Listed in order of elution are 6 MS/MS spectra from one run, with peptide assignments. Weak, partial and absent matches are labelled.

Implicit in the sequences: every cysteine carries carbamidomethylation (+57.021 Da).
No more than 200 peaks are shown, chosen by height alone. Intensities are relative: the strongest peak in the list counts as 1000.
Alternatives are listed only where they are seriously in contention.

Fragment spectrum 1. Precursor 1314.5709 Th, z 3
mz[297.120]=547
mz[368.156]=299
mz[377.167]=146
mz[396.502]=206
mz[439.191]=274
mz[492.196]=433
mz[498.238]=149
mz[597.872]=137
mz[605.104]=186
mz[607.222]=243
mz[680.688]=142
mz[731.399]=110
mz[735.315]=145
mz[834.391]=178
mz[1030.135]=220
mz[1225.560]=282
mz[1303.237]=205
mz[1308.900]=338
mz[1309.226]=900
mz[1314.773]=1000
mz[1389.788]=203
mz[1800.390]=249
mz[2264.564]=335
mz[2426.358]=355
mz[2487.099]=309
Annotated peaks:
297.120: b3-NH3
368.156: y6++
377.167: y3
439.191: b5-NH3
492.196: y4
607.222: y5
735.315: y6
834.391: y7
1225.560: y10
1308.900: p-NH3+++
1309.226: p-NH3+++ 13C
Candidate: QQGAAGAGQTQDGGHTDAGPTHGTADDVDYEVVKDN(+0.98)DDK
Match confidence: low, 60%
Not ruled out: something unlisted (low, 40%)

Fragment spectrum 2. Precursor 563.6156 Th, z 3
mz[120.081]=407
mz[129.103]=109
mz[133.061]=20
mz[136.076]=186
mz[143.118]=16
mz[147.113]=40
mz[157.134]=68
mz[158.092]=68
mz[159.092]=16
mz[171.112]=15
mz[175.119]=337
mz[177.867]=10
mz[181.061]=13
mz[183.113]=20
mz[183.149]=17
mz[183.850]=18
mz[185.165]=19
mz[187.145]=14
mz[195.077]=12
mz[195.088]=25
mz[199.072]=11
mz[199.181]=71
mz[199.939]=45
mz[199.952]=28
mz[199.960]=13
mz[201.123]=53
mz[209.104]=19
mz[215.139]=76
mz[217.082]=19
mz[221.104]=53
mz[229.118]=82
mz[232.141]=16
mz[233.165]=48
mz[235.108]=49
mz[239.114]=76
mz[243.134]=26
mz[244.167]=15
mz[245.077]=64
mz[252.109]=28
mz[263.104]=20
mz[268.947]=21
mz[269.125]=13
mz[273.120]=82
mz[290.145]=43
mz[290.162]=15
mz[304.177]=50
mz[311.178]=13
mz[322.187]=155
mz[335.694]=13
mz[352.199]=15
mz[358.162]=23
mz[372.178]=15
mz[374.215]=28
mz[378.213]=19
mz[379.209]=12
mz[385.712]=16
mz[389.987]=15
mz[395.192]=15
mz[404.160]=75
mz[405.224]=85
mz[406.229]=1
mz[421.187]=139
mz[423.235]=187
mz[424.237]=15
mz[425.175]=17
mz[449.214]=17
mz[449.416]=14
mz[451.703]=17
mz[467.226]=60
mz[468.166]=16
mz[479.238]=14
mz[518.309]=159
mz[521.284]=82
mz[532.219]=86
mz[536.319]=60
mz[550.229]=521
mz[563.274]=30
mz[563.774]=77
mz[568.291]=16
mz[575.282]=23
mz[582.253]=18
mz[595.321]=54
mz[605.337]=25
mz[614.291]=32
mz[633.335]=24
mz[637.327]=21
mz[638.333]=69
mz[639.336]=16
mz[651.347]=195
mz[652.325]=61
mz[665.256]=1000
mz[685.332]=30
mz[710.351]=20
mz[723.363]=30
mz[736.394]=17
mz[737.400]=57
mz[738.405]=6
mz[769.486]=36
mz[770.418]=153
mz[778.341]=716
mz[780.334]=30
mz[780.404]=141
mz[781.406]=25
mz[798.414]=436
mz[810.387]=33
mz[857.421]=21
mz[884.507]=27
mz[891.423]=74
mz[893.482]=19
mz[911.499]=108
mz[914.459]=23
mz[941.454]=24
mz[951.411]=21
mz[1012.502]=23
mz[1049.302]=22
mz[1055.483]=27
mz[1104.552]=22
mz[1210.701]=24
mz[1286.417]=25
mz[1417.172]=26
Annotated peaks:
120.081: imm. F
157.134: a2
158.092: y1-NH3
175.119: y1
187.145: internal TL-CO
201.123: internal LN(+0.98)-CO
215.139: internal TL
217.082: internal DE-CO
221.104: internal HT-H2O
229.118: internal LN(+0.98)
235.108: internal N(+0.98)F-CO
239.114: internal HT
245.077: internal DE
263.104: internal N(+0.98)F
273.120: y2-NH3
290.145: y2
304.177: b3-H2O
322.187: b3
352.199: internal IHT
358.162: internal LDE
404.160: y3-NH3
405.224: b4-H2O
406.229: b4-H2O 13C
421.187: y3
423.235: b4
424.237: b4 13C
467.226: internal HTLN(+0.98)
518.309: b5-H2O
532.219: y4-H2O
536.319: b5
550.229: y4
633.335: b6-H2O
651.347: b6
665.256: y5
770.418: a7
778.341: y6
780.404: b7-H2O
781.406: b7-H2O 13C
798.414: b7
891.423: y7
893.482: b8-H2O
911.499: b8
Candidate: AIHTLN(+0.98)FILDEMDR
Match confidence: high, 99%

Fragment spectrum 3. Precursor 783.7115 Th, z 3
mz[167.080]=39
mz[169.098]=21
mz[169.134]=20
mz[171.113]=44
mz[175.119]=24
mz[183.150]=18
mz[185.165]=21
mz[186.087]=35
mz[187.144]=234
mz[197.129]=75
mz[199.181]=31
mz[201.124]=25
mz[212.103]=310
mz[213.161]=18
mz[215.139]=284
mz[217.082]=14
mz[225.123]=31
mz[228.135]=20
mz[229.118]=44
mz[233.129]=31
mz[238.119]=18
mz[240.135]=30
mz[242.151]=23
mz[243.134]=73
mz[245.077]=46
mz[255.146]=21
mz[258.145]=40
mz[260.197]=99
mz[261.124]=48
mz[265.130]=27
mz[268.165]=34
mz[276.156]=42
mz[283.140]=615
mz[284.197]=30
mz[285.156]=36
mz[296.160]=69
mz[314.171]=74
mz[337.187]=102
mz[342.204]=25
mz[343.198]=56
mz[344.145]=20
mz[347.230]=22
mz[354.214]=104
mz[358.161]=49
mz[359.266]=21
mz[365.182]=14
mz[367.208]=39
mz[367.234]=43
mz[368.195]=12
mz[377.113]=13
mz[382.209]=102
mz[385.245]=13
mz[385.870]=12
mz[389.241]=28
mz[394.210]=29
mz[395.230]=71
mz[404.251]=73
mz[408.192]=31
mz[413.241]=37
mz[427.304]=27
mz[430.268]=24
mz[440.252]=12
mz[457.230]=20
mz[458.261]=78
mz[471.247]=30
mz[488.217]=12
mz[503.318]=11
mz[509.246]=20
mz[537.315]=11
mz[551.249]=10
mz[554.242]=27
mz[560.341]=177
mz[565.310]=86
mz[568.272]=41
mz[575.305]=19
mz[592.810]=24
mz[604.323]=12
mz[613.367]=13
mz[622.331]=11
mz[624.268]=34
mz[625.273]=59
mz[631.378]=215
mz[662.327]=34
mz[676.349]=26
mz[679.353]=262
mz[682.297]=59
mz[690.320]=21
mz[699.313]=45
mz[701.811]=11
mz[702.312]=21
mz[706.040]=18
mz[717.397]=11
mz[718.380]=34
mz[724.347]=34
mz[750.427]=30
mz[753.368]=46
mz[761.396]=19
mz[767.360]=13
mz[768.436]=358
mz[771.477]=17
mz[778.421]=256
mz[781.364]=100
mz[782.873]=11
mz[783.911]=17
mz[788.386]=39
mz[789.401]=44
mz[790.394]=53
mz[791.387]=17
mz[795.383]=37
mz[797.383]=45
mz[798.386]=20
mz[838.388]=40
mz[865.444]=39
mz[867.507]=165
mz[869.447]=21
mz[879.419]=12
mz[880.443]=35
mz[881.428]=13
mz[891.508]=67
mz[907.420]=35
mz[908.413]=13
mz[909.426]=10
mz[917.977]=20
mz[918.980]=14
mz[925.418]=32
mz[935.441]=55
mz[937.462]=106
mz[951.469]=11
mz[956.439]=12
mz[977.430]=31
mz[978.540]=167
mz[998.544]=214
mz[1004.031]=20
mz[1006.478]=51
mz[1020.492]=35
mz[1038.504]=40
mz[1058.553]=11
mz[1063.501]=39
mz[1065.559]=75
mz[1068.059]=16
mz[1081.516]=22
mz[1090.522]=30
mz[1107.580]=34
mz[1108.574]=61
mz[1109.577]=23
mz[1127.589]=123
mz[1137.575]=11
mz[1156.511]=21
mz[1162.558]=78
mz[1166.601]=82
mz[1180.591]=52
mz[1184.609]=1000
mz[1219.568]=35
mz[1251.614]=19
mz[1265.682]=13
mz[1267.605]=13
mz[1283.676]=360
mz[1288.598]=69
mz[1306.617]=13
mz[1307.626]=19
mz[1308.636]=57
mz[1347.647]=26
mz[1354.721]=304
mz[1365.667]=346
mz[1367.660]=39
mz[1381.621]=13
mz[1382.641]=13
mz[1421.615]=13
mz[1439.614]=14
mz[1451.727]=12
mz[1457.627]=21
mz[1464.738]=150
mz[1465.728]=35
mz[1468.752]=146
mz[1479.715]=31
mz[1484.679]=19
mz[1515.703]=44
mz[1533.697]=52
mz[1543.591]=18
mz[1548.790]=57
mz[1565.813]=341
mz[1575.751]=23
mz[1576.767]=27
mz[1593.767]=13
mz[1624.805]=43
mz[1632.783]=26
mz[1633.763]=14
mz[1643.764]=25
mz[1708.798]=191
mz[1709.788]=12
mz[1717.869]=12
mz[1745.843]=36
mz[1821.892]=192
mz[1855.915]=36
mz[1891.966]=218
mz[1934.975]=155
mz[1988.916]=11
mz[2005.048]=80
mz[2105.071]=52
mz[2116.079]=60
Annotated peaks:
175.119: y1
430.268: a4
440.252: b4-H2O
458.261: b4
565.310: y5
662.327: y6-NH3
679.353: y6
718.380: b6
761.396: y7-NH3
778.421: y7
865.444: b7
891.508: y8
978.540: y9
1063.501: b9-H2O
1081.516: b9
1107.580: y10
1108.574: y10 13C
1109.577: y10 13C2
1267.605: y11
1439.614: b12-H2O
1457.627: b12
Candidate: KTDIPYFTDCESLVNGLGYR as its M+1 isotope
Match confidence: fairly high, 90%

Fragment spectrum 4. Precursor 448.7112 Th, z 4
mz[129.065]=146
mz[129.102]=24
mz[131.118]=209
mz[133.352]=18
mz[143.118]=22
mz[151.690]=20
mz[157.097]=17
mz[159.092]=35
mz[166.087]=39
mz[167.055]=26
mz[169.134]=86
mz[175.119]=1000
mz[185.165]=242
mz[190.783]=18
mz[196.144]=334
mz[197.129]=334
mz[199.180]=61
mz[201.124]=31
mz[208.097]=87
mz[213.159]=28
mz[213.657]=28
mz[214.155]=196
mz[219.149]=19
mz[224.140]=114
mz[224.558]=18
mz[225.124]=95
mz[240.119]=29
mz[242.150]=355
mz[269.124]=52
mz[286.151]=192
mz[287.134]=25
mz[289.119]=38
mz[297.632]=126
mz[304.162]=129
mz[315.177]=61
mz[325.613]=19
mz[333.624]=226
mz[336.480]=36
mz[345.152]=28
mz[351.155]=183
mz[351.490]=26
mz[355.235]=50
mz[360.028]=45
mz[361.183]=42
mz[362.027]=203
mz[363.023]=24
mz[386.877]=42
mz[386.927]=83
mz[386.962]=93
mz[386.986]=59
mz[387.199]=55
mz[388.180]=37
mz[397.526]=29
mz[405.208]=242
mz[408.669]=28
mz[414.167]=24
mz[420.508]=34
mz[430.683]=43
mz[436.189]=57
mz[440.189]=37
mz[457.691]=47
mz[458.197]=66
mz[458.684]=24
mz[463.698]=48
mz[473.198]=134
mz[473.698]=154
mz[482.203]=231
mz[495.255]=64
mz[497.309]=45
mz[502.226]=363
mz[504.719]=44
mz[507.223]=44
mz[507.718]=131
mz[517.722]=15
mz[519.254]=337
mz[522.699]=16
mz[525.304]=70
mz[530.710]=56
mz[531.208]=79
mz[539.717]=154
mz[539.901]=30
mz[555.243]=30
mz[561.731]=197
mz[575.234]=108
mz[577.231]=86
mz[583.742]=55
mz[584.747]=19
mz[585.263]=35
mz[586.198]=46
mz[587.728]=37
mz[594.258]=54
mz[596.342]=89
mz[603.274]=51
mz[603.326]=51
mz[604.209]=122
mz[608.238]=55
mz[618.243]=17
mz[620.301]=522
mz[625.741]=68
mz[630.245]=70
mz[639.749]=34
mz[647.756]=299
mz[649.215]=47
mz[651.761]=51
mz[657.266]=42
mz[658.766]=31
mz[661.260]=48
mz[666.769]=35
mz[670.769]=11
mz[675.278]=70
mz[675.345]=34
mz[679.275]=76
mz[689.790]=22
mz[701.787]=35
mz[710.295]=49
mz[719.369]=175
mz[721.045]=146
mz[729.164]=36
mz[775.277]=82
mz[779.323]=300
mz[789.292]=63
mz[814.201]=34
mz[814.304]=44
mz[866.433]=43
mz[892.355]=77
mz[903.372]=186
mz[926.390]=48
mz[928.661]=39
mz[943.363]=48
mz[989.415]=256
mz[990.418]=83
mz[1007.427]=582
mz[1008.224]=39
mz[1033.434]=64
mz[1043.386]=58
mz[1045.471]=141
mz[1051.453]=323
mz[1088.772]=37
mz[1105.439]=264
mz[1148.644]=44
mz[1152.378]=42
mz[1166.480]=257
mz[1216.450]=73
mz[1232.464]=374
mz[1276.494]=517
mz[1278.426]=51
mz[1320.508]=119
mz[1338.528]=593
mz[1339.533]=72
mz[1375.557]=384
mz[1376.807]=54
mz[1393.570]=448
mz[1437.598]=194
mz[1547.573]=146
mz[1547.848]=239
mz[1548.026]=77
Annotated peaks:
175.119: y1
214.155: a2
224.140: b2-H2O
225.124: b2-NH3
242.150: b2
286.151: y2-H2O
287.134: y2-NH3
304.162: y2
355.235: b3
387.199: y3-H2O
388.180: y3-NH3
405.208: y3
502.226: y4-NH3
519.254: y4
575.234: y9-NH3++
583.742: y9++
603.274: y5-NH3
620.301: y5
661.260: y11-NH3++
710.295: y12-H2O++
719.369: y6
779.323: b7
866.433: y7
926.390: b8
1166.480: y9
1320.508: y11-H2O
1338.528: y11
1339.533: y11 13C
1437.598: y12
Candidate: IQIVGDDFFVTNTER plus a calcium ion in place of two protons (+37.947 Da), site not determined
Match confidence: fairly high, 90%

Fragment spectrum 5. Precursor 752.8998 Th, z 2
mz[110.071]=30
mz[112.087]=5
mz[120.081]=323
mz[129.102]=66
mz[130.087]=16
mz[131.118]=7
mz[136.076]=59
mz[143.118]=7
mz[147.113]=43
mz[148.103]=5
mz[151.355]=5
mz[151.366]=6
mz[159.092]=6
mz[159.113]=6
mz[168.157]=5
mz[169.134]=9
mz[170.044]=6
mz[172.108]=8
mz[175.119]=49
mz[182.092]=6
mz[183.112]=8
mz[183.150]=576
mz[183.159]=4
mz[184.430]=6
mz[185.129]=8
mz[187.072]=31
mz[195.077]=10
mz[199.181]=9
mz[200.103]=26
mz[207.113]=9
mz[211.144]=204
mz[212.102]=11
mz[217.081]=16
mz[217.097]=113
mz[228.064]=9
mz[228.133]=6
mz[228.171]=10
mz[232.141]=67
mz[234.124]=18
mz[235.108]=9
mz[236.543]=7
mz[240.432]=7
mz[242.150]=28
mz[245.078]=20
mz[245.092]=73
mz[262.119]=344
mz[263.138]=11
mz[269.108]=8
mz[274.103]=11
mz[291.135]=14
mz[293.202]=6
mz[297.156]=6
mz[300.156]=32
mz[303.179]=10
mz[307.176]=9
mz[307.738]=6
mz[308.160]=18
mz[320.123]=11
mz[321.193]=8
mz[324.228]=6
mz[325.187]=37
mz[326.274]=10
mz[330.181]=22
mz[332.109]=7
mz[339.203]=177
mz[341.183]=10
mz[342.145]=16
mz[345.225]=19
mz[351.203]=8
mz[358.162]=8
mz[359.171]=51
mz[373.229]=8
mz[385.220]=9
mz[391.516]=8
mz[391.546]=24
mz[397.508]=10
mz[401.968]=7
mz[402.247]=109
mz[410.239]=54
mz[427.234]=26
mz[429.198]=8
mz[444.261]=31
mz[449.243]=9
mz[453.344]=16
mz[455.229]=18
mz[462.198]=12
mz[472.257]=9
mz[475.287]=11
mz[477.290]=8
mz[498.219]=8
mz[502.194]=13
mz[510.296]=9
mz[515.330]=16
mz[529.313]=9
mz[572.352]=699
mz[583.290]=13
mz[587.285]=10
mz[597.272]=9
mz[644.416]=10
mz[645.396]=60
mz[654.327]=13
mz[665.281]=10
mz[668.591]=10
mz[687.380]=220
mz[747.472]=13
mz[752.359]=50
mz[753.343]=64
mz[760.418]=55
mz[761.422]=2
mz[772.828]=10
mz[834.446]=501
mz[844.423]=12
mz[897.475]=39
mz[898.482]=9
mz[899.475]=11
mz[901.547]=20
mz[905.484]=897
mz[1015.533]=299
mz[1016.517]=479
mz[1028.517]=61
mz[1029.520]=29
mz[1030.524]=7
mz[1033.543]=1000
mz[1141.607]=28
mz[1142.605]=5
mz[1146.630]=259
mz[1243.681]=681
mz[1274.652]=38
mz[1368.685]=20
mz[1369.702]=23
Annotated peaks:
112.087: imm. R-NH3
120.081: imm. F
172.108: internal QA-CO
175.119: y1
183.150: internal PI-CO
200.103: internal QA
211.144: internal PI
212.102: internal NP
228.133: internal GLG
232.141: y2
234.124: a2
242.150: internal IQ
245.092: b2-NH3
262.119: b2
320.123: internal FN(+0.98)G
325.187: internal NPI
339.203: internal PIQ
342.145: b3-NH3
345.225: y3
359.171: b3
385.220: y4-NH3
402.247: y4
410.239: internal PIQA
444.261: a4
455.229: b4-NH3
462.198: internal QAFN(+0.98)
472.257: b4
515.330: y5
572.352: y6
583.290: b5-NH3
654.327: b6-NH3
687.380: y7
834.446: y8
905.484: y9
1016.517: y10-NH3
1033.543: y10
1146.630: y11
1243.681: y12
Candidate: FNPIQAFN(+0.98)GLGIGR
Match confidence: high, 99%

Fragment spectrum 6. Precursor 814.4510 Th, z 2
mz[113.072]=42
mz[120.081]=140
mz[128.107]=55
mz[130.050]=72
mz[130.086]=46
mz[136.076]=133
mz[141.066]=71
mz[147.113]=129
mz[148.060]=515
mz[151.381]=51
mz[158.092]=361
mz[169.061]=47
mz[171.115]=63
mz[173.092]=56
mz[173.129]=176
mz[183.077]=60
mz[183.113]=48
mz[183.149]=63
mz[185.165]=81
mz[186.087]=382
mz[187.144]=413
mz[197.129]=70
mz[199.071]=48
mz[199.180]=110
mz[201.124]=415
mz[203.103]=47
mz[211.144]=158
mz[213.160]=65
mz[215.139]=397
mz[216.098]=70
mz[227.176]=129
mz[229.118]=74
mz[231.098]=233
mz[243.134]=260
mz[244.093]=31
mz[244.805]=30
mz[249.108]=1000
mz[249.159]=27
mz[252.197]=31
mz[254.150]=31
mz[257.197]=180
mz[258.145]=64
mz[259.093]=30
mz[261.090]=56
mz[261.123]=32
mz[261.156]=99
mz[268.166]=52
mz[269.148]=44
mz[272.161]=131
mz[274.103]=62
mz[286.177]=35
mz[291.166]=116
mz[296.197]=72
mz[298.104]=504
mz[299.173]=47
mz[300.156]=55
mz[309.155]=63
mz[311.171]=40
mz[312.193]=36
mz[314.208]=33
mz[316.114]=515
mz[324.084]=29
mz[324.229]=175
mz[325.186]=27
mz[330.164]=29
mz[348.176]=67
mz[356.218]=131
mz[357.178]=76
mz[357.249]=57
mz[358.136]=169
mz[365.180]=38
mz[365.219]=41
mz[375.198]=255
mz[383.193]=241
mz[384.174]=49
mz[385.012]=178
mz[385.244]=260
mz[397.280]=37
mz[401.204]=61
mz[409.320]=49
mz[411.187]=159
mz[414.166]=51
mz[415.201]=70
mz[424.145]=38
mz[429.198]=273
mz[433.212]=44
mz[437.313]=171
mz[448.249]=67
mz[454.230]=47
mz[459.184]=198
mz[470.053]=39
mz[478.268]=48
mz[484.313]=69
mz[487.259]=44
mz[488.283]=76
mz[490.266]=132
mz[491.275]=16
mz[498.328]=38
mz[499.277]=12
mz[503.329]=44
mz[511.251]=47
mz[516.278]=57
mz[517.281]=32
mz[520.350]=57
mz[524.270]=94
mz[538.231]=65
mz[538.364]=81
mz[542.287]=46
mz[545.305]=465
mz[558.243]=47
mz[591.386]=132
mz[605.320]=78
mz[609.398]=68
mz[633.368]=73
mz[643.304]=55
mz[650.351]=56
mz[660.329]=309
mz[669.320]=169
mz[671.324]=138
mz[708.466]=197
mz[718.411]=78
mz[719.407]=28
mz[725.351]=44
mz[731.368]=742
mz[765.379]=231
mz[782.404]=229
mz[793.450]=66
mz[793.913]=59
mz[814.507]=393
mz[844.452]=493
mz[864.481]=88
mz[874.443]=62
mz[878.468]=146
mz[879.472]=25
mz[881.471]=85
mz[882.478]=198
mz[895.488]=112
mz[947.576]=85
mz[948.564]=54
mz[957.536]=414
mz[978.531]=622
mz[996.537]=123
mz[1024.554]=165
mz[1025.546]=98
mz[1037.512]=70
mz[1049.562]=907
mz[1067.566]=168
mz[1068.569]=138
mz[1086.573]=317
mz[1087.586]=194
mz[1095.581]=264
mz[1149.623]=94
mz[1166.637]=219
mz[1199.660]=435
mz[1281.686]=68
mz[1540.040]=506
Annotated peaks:
130.050: y1-H2O
148.060: y1
158.092: a2
169.061: b2-NH3
186.087: b2
231.098: y2-H2O
244.093: internal AGD
249.108: y2
254.150: internal TAV-H2O
268.166: internal ITA-H2O
272.161: internal TAV
274.103: internal GDT
286.177: internal ITA
296.197: internal IVT-H2O
312.193: internal TPL
314.208: internal IVT
324.229: internal PLI
330.164: y3-H2O
348.176: y3
358.136: b4
385.244: internal ITAV
437.313: internal PLII
459.184: b5
538.364: internal PLIIT
609.398: internal PLIITA
669.320: b7
765.379: b8-NH3
782.404: b8
878.468: b9-NH3
879.472: b9-NH3 13C
895.488: b9
978.531: b10-H2O
996.537: b10
1049.562: b11-H2O
1067.566: b11
1068.569: b11 13C
1149.623: b12-NH3
1166.637: b12
Candidate: NAGDTPLIITAVIVTE as its M+1 isotope
Match confidence: high, 99%

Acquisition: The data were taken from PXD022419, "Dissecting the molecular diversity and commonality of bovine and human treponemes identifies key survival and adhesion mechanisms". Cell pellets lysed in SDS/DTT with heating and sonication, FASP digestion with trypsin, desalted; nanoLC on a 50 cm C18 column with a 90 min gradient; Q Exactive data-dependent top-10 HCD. The sample: organism: Treponema phagedenis; material: cell pellet. Digestion protease: trypsin. The peptides were measured on Q Exactive.